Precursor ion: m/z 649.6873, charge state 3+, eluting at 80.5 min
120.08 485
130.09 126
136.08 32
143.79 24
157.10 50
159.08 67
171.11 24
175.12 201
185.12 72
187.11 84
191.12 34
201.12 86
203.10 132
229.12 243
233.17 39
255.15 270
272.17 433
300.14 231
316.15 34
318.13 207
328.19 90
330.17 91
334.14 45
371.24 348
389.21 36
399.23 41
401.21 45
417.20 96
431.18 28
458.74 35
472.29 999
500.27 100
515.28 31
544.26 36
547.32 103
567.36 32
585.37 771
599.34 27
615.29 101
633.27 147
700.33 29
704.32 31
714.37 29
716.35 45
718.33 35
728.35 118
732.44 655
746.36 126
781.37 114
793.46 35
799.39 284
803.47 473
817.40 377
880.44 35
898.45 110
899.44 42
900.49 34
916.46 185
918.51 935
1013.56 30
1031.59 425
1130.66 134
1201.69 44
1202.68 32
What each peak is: y4 at 472.29, y8 at 918.51, y5 at 585.37, y6 at 732.44, imm. F at 120.08, y7 at 803.47, y2 at 272.17, y9 at 1031.59, b8 at 817.40, y3 at 371.24, b8-H2O at 799.39, y2-NH3 at 255.15, internal DL at 229.12, b3 at 318.13, b9 at 916.46, b6 at 633.27, y10 at 1130.66, b2 at 203.10, b7 at 746.36, b7-H2O at 728.35, b9-H2O at 898.45, b4 at 417.20, internal TDL at 330.17, internal VID at 328.19, internal VT at 201.12, internal TDLA at 401.21, internal DAF at 334.14, y11 at 1201.69, internal TDV at 316.15, y5-H2O at 567.36, internal DVTD at 431.18, internal AV at 171.11
Proposed peptides: {"TTDVTDLAVIDAFLTVPR": "near certain"}
Chemical formula: C87H143N21O29
Precursor mass error: +2.1 ppm
Intensity explained: 81%
Bonds covered: 14 of 17
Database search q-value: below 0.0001
Source protein: Protein-L-isoaspartate O-methyltransferase (BruAb1_0953, Q57DG9)
Position in protein: 19-36
Precursor neutral mass: 1946.040 Da
Order taken from the database: T5-D6, P17-R18

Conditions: The specimen is from Brucella abortus. Recorded for this sample: strain: 104-M; material: cells. Proteolytic enzyme: trypsin. Instrument for these spectra: Q Exactive.